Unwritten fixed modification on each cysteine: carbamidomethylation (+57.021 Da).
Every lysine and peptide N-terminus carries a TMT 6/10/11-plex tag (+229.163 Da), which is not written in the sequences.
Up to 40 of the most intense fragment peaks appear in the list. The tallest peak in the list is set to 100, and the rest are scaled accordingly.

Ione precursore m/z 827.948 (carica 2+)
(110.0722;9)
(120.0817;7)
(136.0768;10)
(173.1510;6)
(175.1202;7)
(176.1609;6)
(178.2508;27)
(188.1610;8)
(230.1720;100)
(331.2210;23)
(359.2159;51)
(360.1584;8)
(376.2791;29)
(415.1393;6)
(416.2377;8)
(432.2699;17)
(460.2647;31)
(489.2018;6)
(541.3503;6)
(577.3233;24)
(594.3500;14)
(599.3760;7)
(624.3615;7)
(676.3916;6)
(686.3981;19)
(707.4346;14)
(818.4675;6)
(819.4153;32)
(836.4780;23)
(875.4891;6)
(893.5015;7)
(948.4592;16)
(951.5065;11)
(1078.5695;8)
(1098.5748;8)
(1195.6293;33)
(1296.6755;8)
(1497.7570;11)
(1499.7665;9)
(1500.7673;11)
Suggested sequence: ETPFDELW(+31.99)K (90%)
Mods: dioxidation on W8 | Molecular formula: C71[13C]8H117N13[15N]2O23 | Matched intensity: 71% | Source protein: Radical SAM domain protein (Dhaf_3350, B8G2L8) | Location: 267-275 | Measured neutral mass: 1653.881 Da
Peak annotations: 376.2791 -> y1; 594.3500 -> y2; 707.4346 -> y3; 836.4780 -> y4; 951.5065 -> y5; 1098.5748 -> y6; 1195.6293 -> y7; 1296.6755 -> y8; 359.2159 -> b1; 460.2647 -> b2; 819.4153 -> b5; 948.4592 -> b6; 577.3233 -> y2-17; 818.4675 -> y4-18; 331.2210 -> a1; 432.2699 -> a2; 360.1584 -> PFD internal; 489.2018 -> PFDE internal; 120.0817 -> immonium F; 230.1720 -> whole tag

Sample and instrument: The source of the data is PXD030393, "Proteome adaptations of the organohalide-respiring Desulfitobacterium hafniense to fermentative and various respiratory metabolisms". This one is from Desulfitobacterium hafniense DCB-2. Recorded for this sample: strain: DCB-2; material: cells; extract: OFF-Gel peptide fraction; fraction: 01. Digest: trypsin. How were the spectra acquired? On Orbitrap Fusion Lumos, using HCD.